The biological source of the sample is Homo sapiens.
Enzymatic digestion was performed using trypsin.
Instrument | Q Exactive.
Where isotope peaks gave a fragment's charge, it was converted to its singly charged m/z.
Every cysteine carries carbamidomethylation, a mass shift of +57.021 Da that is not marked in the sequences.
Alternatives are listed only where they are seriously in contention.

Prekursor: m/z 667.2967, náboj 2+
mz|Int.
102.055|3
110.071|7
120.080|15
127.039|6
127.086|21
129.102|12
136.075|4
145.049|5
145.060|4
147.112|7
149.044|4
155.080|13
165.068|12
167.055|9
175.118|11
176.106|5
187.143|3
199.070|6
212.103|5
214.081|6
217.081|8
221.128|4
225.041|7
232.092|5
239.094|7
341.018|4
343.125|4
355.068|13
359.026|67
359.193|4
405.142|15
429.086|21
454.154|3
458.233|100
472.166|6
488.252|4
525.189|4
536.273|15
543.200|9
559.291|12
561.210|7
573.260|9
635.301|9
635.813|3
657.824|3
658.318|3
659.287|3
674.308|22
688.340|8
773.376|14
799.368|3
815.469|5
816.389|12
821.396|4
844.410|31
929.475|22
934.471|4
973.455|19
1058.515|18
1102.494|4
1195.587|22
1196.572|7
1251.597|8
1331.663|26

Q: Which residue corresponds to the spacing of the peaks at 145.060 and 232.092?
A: The match is serine (S): gap 87.032, residue mass 87.032.

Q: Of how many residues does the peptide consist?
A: It has 13 residues.

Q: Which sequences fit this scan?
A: SGSEEAVTDPGER [0.99]

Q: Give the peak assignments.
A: y(1) = 175.118, y(4) = 458.233, y(5) = 573.260, y(6) = 674.308, y(7) = 773.376, y(8) = 844.410, y(9) = 973.455, y(10) = 1102.494, b(2) = 145.060, b(3) = 232.092, b(6) = 561.210, b(3)-18 = 214.081, b(4)-18 = 343.125, b(5)-18 = 472.166, b(6)-18 = 543.200, imm. E = 102.055

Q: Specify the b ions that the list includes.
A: b2, b3 and b6.